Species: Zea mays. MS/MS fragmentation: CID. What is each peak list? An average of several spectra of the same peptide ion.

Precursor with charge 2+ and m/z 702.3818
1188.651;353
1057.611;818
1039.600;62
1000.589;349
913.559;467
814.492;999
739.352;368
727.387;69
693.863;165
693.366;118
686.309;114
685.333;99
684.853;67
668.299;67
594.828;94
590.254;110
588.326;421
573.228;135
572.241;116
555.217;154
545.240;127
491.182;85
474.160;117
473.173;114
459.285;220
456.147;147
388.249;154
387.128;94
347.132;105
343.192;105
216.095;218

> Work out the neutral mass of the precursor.
1402.749 Da; that is (m/z − 1.00728) times 2.

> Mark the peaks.
216.095 (b2); 347.132 (b3); 387.128 (b4-NH3); 388.249 (y4); 459.285 (y5); 473.173 (b5-H2O); 474.160 (b5-NH3); 491.182 (b5); 572.241 (b6-H2O); 573.228 (b6-NH3); 588.326 (y6); 590.254 (b6); 594.828 (y12++); 686.309 (b7-NH3); 693.366 (precursor-H2O++); 693.863 (precursor-NH3++); 814.492 (y8); 913.559 (y9); 1000.589 (y10); 1039.600 (y11-H2O); 1057.611 (y11); 1188.651 (y12)

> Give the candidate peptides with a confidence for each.
TNMGSVLLEAGLAK - confident, 99%

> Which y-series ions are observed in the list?
y4, y5, y6, y8, y9, y10, y11 and y12.

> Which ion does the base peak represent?
mz=814.492; ion=y8; description=the last 8 residues (LLEAGLAK), charge 1+

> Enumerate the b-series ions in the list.
b2, b3, b5 and b6.